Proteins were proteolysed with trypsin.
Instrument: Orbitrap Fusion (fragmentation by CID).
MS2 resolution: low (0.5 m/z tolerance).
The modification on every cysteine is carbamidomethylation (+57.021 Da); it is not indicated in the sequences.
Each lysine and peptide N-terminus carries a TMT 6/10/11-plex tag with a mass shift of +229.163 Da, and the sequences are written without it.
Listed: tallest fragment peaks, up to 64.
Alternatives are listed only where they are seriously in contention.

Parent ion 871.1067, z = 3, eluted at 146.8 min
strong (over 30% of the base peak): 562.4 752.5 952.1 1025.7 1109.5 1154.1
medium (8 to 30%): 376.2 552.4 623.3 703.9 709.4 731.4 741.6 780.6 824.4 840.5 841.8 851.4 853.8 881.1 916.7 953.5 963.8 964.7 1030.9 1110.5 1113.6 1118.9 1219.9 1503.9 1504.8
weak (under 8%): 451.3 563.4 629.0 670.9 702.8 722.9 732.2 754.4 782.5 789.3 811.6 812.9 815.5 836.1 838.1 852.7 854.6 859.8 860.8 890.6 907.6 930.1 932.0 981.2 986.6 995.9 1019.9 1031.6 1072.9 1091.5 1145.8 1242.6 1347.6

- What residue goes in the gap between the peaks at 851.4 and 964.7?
  The residue mass of leucine or isoleucine (L/I) is 113.1, which matches the gap of 113.3.

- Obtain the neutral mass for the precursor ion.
  Applying (m/z − 1.00728) × 3 yields 2610.298 Da.

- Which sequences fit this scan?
  TLTDEDEADQGGWLAAFWK - very high

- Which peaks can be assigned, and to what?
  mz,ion
376.2,y1
562.4,y2
709.4,y3
780.6,y4
851.4,y5
964.7,y6
754.4,y11^2
789.3,b5
1347.6,b10
702.8,b11^2
731.4,b12^2
824.4,b13^2
881.1,b14^2
916.7,b15^2
952.1,b16^2
1025.7,b17^2
1118.9,b18^2
815.5,b13-H2O^2
907.6,b15-H2O^2
1109.5,b18-H2O^2
563.4,y2+i

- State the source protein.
  RNA cytidine acetyltransferase (NAT10, Q9H0A0), residues 751 to 769.

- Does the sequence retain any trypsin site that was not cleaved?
  No site was missed.

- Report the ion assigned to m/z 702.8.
  That's b11^2 at m/z 702.8, in other words the first 11 residues (TLTDEDEADQG), charge 2+.